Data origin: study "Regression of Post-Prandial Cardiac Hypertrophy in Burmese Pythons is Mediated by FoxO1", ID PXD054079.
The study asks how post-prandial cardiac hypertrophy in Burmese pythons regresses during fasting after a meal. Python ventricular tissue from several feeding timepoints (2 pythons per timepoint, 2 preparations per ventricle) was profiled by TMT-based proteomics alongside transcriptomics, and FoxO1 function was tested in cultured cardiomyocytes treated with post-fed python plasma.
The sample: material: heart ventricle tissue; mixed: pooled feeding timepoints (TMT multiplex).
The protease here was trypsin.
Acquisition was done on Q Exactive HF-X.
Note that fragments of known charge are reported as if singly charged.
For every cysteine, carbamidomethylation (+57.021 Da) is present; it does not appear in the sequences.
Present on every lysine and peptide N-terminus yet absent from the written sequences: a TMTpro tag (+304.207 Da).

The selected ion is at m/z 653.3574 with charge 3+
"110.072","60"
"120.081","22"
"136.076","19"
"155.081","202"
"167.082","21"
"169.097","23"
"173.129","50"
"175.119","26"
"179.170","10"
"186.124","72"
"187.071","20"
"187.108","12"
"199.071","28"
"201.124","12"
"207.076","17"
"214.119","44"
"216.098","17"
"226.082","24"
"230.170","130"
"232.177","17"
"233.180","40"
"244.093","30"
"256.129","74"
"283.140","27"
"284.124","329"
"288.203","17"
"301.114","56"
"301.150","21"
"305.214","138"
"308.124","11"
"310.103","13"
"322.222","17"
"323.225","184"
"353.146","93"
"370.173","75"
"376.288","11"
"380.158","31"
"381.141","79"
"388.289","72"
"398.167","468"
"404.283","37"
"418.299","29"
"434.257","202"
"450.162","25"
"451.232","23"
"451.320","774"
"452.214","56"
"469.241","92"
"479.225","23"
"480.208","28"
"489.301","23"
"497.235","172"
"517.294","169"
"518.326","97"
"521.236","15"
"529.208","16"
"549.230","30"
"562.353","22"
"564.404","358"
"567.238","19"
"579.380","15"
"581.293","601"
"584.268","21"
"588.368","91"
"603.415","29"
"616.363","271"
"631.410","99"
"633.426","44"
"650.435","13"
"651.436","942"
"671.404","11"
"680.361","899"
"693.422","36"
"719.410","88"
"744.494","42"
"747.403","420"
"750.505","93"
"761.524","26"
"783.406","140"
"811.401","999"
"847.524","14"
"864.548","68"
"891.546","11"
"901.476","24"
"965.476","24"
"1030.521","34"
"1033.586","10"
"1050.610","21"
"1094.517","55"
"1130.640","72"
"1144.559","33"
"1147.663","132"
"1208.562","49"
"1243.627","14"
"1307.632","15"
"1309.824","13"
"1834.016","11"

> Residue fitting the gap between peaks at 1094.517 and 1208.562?
The separation is 114.045, consistent with asparagine (N) at residue mass 114.043.

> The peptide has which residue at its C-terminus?
Lysine, written K.

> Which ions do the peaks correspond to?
{"155.081": "PG internal", "169.097": "VS-H2O internal", "173.129": "SL-CO internal", "186.124": "NV-CO internal", "187.071": "GE internal", "187.108": "VS internal", "201.124": "SL internal", "214.119": "NV internal", "216.098": "EN-CO internal", "226.082": "EN-H2O internal", "244.093": "EN internal", "283.140": "NVS-H2O internal", "284.124": "PGE internal", "301.114": "GEN internal", "301.150": "NVS internal", "305.214": "whole tag", "398.167": "PGEN internal", "434.257": "b(1)", "451.320": "y(1)", "497.235": "PGENV internal", "517.294": "y(7)-NH3++", "564.404": "y(2)", "581.293": "b(2)", "584.268": "PGENVS internal", "616.363": "b(3)-CH4SO", "633.426": "y(3)-H2O", "651.436": "y(3)", "680.361": "b(3)", "747.403": "b(4)-CH4SO", "750.505": "y(4)", "783.406": "a(4)", "811.401": "b(4)", "847.524": "y(5)-NH3", "864.548": "y(5)", "901.476": "b(6)-CH4SO", "965.476": "b(6)", "1030.521": "b(7)-CH4SO", "1033.586": "y(7)-NH3", "1050.610": "y(7)", "1094.517": "b(7)", "1130.640": "y(8)-NH3", "1144.559": "b(8)-CH4SO", "1147.663": "y(8)", "1208.562": "b(8)", "1243.627": "b(9)-CH4SO", "1307.632": "b(9)"}

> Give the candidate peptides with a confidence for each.
EM[Oxidation]VMPGENVSLK
ID confidence: 0.99